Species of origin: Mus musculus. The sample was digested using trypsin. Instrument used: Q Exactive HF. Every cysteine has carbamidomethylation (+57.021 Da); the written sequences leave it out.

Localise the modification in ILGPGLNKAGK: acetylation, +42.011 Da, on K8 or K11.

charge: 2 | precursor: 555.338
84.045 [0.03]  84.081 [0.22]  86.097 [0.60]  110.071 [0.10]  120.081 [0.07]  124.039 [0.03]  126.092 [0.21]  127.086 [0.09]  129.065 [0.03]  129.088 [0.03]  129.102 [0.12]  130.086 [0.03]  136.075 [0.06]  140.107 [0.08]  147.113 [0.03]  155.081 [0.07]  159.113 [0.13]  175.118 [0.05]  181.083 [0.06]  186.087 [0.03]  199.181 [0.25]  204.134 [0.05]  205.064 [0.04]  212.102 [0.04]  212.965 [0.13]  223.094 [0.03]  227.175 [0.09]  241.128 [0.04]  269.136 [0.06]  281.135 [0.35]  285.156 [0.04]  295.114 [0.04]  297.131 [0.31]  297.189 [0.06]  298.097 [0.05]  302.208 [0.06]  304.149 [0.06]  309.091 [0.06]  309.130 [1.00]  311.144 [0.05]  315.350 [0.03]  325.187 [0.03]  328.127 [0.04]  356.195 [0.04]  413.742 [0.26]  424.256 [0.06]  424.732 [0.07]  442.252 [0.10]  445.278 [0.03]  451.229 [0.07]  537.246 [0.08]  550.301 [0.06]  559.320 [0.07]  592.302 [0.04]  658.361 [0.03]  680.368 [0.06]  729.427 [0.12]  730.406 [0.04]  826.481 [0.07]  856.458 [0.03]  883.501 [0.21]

The peptide is ILGPGLNK(ac)AGK; the site is K8. For y1 at 147.113 and y2 at 204.134, K8 gives a match and placement on K11 gives none.

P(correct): 0.99
Fragment assignments:
84.08 → immonium K-NH3
86.10 → immonium L/I
126.09 → immonium K(ac)-NH3
129.10 → y1-H2O
130.09 → y1-NH3
147.11 → y1
199.18 → a2
204.13 → y2
212.10 → internal GPG
227.18 → b2
285.16 → internal GLN
325.19 → internal LGPG
356.20 → internal NK(ac)A
413.74 → y8(2+)
442.25 → y9(2+)
445.28 → y4
559.32 → y5
729.43 → y7
826.48 → y8
883.50 → y9